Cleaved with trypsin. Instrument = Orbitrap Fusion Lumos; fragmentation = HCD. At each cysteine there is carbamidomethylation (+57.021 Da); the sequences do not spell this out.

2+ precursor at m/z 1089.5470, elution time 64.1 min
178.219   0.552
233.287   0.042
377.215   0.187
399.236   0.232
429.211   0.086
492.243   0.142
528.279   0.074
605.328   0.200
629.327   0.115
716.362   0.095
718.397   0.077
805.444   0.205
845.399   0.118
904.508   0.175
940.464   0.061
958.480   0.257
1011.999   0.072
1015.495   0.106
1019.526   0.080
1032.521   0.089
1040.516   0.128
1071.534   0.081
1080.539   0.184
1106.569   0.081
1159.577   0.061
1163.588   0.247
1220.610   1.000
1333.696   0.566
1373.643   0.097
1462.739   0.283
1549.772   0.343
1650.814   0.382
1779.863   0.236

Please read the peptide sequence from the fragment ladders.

The precursor, m/z 1089.5470 with charge state 2+, has neutral mass 2177.079 Da.

With water plus a proton (19.018) as the starting point, the y ladder from the C-terminus reads:
y? 377.215: +358.197 = an unresolved gap
y? 492.243: +115.028 = D
y? 605.328: +113.085 = L/I
y? 718.397: +113.069 = L/I
y? 805.444: +87.047 = S
y? 904.508: +99.064 = V
y? 1019.526: +115.018 = D
y? 1106.569: +87.043 = S
y? 1163.588: +57.019 = G
y? 1220.610: +57.022 = G
y? 1333.696: +113.086 = L/I
y? 1462.739: +129.043 = E
y? 1549.772: +87.033 = S
y? 1650.814: +101.042 = T
y? 1779.863: +129.049 = E
The gap from the last y ion to the whole peptide (MH+) is 398.22, which corresponds to an unresolved gap

b series from the N-terminal end, starting value H+ (1.007):
b? 399.236: +398.229 = an unresolved gap
b? 528.279: +129.043 = E
b? 629.327: +101.048 = T
b? 716.362: +87.035 = S
b? 845.399: +129.037 = E
b? 958.480: +113.081 = L/I
b? 1015.495: +57.015 = G
b? 1373.643: +358.148 = an unresolved gap

Together the steps give [398.229]ETSELGGSDVSLLD[358.197], with each open stretch written as its mass. I and L are not distinguished.

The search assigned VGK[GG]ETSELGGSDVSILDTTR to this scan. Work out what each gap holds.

- VGK[GG]: calculated 398.228, observed 398.229
- TTR: calculated 358.196, observed 358.197
Calculated mass 2177.081 Da; observed 2177.079 Da.

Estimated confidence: high, 99%
Peak annotations:
  377.215 y3
  399.236 b3
  429.211 internal GK[GG]E
  492.243 y4
  528.279 b4
  605.328 y5
  629.327 b5
  716.362 b6
  718.397 y6
  805.444 y7
  845.399 b7
  904.508 y8
  940.464 b8-H2O
  958.480 b8
  1015.495 b9
  1019.526 y9
  1080.539 prec-H2O 2+
  1106.569 y10
  1159.577 b11
  1163.588 y11
  1220.610 y12
  1333.696 y13
  1373.643 b13
  1462.739 y14
  1549.772 y15
  1650.814 y16
  1779.863 y17